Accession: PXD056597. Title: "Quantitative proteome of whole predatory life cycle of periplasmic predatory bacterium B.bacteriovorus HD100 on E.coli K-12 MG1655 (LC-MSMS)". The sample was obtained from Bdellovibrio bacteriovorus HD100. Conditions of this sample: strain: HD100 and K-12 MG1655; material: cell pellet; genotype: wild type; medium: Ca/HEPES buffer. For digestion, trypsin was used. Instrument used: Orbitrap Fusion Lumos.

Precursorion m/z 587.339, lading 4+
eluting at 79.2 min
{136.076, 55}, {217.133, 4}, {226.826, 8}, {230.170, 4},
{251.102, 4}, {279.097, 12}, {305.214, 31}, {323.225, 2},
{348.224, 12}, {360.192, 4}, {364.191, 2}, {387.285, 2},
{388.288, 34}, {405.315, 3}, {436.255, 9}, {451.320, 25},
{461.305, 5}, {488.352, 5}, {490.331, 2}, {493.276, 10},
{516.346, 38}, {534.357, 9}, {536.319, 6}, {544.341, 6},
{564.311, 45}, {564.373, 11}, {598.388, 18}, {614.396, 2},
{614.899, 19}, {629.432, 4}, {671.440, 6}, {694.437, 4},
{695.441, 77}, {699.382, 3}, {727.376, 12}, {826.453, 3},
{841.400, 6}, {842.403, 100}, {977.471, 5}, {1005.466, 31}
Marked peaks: immonium Y at 136.076; int YD-CO at 251.102; int YD at 279.097; tag ion at 305.214; y_3 2+ at 348.224; b_1 at 436.255; y_1 at 451.320; b_2 at 493.276; int TK(+304.21)-H2O at 516.346; int TK(+304.21) at 534.357; a_3 at 536.319; b_3 at 564.311; y_4 2+ at 564.373; y_2 at 598.388; y_5 2+ at 614.899; y_6 2+ at 671.440; y_3 at 695.441; a_4 at 699.382; b_4 at 727.376; b_9 2+ at 826.453; b_5 at 842.403; a_6 at 977.471; b_6 at 1005.466
Ranked matches:
1. (+304.21)-MGAYDYLTK(+304.21)PFK(+304.21), 99%
Calculated mass: 2345.3275 Da; Matched intensity: 85%; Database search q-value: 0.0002; Taxon: Bdellovibrio bacteriovorus; Order taken from the database: none